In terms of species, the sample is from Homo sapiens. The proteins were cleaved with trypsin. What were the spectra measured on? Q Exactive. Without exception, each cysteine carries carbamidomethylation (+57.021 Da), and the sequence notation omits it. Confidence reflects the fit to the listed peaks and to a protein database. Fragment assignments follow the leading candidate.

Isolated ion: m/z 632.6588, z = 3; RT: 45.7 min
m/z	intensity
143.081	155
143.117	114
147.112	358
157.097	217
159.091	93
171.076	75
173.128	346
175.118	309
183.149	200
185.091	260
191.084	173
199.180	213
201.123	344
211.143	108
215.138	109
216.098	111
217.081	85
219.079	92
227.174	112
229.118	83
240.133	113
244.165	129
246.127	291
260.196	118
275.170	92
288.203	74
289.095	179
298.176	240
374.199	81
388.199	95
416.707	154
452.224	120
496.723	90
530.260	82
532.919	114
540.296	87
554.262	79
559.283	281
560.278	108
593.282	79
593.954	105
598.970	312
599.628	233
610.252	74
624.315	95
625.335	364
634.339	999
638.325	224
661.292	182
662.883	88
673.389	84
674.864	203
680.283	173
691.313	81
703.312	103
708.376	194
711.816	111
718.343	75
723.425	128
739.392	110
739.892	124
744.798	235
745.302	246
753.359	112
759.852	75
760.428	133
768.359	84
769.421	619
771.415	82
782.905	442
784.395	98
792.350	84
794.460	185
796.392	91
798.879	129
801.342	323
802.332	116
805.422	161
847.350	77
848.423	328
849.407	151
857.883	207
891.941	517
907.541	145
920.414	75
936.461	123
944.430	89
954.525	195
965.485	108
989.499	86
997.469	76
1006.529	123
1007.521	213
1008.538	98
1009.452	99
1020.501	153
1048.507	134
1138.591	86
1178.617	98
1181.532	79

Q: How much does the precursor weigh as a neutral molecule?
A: Neutral mass = 3 × (m/z − 1.00728) = 1894.955 Da.

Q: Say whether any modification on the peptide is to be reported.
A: None.

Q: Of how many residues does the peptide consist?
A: It has 18 residues.

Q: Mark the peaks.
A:
173.128 → a2
175.118 → y1
201.123 → b2
298.176 → internal LPS
559.283 → y5
625.335 → y12(2+)
674.864 → y13(2+)
718.343 → b7
739.392 → y14(2+)
739.892 → y14(2+)+i
769.421 → y7
782.905 → y15(2+)
848.423 → y16(2+)
891.941 → y17(2+)
954.525 → y9
1178.617 → y11

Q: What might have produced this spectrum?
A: ISMSEVASHGKPLPSAER
P(correct): 99%

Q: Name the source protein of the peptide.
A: Roquin-1 (RC3H1, Q5TC82), residues 946 to 963.

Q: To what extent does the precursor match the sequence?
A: Error in ppm: -1.3 (calculated m/z 632.6596).